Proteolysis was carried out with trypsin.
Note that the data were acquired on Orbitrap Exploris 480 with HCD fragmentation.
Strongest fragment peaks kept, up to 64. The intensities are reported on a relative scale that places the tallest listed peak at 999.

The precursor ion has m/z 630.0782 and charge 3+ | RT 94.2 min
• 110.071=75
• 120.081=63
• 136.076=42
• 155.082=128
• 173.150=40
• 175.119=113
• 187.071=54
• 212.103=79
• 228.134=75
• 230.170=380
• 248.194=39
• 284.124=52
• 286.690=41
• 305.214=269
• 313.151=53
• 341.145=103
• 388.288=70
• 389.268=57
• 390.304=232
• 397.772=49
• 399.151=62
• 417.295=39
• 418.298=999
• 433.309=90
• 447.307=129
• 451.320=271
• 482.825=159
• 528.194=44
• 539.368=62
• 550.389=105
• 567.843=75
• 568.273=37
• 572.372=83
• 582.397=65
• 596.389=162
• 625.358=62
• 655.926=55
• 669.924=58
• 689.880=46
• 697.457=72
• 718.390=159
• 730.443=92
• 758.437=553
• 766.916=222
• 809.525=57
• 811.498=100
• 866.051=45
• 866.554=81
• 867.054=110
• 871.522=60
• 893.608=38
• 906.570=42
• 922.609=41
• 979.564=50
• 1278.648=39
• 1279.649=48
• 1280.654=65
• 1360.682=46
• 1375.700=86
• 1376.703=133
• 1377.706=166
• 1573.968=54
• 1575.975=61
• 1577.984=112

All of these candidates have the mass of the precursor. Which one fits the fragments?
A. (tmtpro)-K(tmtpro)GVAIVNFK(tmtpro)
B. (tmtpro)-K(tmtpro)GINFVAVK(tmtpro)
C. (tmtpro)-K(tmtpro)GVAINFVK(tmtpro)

Selected: C, (tmtpro)-K(tmtpro)GVAINFVK(tmtpro). For the b and y ions, the match counts are 7 for A, 4 for B and 11 for C.

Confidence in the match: high
Labelled peaks:
m/z 451.320: y1
m/z 550.389: y2
m/z 697.457: y3
m/z 811.498: y4
m/z 397.772: b2(2+)
m/z 893.608: b3
m/z 447.307: b3(2+)
m/z 482.825: b4(2+)
m/z 539.368: b5(2+)
m/z 596.389: b6(2+)
m/z 669.924: b7(2+)
m/z 433.309: y1-18
m/z 567.843: y8-17(2+)
m/z 120.081: F immonium
m/z 305.214: whole tag